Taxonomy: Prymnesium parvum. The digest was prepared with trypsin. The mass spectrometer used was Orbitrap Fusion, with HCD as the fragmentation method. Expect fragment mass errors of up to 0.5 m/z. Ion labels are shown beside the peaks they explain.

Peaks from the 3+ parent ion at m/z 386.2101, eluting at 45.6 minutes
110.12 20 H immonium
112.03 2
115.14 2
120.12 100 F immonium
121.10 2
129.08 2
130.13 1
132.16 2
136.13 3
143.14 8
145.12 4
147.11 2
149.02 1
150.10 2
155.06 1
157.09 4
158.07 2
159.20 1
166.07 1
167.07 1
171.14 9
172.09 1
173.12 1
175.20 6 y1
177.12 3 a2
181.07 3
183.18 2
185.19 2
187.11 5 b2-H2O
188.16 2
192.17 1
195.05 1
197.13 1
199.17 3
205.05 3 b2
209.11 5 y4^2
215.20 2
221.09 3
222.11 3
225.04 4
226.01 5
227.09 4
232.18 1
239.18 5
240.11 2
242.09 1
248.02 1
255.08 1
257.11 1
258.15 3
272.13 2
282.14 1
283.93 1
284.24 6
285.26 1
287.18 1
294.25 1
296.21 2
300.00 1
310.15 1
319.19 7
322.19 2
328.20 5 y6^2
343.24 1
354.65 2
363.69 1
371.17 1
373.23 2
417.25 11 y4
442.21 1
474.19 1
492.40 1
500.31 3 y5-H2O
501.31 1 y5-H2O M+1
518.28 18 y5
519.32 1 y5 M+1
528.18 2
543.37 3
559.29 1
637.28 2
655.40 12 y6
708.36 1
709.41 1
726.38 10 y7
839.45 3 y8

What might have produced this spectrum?
FGLLAHTGQGR, probability 0.99

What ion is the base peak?
m/z 120.12 corresponds to F immonium, i.e. the immonium ion of phenylalanine.

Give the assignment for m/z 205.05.
The ion b2 accounts for m/z 205.05: the first 2 residues (FG), charge 1+.

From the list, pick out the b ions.
b2.

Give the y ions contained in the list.
y1, y4, y5, y6, y7 and y8.